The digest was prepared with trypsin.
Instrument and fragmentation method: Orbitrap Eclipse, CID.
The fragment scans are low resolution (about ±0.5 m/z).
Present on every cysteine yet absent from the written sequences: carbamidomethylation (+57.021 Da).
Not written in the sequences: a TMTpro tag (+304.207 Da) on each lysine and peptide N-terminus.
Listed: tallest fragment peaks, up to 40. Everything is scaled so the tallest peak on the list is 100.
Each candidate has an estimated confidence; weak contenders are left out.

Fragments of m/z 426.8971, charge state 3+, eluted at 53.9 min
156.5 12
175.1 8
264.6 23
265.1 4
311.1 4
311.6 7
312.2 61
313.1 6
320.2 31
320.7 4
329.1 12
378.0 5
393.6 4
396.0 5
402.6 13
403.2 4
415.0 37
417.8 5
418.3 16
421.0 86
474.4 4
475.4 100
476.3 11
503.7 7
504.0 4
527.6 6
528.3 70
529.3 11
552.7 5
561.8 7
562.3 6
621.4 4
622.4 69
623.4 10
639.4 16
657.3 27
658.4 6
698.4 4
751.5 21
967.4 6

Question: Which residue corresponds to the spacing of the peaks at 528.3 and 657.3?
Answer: A difference of 129.0 is observed; it matches glutamate (E), residue mass 129.0.

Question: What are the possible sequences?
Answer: LGFETDHR (firm)

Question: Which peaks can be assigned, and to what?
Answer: 156.5 (y2^2); 175.1 (y1); 264.6 (y4^2); 312.2 (y2); 320.2 (y5-18^2); 329.1 (y5^2); 402.6 (y6^2); 417.8 (b5-18^2); 418.3 (b1); 421.0 (p-18^3); 475.4 (b2); 476.3 (b2 M+1); 528.3 (y4); 529.3 (y4 M+1); 552.7 (b7^2); 622.4 (b3); 623.4 (b3 M+1); 639.4 (y5-18); 657.3 (y5); 658.4 (y5 M+1); 751.5 (b4); 967.4 (b6)

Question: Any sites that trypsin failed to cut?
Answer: No missed sites.